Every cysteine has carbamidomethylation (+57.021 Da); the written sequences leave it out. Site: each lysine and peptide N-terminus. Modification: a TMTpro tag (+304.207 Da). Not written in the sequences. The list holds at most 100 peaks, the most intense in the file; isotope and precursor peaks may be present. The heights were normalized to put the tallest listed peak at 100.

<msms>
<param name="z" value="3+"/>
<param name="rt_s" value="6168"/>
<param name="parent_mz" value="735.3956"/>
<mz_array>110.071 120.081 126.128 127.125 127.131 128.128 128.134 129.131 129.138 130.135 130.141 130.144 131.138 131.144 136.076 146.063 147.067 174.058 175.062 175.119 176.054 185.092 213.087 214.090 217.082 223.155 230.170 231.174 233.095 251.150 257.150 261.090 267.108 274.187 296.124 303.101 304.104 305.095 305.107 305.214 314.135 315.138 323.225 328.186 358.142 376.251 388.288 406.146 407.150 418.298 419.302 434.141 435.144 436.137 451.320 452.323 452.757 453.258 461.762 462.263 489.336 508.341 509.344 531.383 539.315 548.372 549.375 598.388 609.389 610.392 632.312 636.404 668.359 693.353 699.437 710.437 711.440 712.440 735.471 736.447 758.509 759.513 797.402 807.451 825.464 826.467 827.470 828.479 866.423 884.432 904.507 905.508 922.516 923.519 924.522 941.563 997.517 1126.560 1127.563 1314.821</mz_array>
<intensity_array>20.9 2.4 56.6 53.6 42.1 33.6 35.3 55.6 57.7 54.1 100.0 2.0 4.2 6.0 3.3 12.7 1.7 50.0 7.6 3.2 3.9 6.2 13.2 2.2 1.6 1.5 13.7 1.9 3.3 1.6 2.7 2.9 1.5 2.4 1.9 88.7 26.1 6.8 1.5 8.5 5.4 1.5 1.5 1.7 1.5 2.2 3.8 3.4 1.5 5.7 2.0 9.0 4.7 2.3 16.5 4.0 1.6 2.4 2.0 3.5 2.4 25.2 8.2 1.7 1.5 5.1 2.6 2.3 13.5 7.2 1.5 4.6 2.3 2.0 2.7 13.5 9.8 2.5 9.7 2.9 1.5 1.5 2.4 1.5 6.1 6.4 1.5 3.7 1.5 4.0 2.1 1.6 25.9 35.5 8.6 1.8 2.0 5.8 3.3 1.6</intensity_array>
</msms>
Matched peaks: reporter 130.141; reporter 129.138; reporter 126.128; reporter 129.131; reporter 130.135; reporter 127.125; reporter 127.131; reporter 128.134; reporter 128.128; imm. H 110.071; y1 451.320; tag ion 305.214; reporter 131.144; b7 1126.560; reporter 131.138; y1 13C 452.323; b5 884.432; y4 828.479; imm. Y 136.076; b7 13C 1127.563; y3 699.437; imm. F 120.081; b4 797.402; b3 668.359; y2 598.388; b1 376.251; b6 997.517; reporter 130.144; y5 941.563; b2 539.315; b8²⁺ 632.312; b5-H2O 866.423
Putative peptide: AYEESLEHLETFK [90%]
Mods: only the fixed ones; Monoisotopic mass: 2203.1658 Da; Matched intensity: 53%; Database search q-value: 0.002; Neutral mass: 2203.165 Da; Termini: one end was not made by the enzyme

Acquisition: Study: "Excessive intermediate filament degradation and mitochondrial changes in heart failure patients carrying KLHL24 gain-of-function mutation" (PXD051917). Derived from Homo sapiens. Digestion: trypsin. Data were collected with HCD fragmentation on Orbitrap Exploris 480.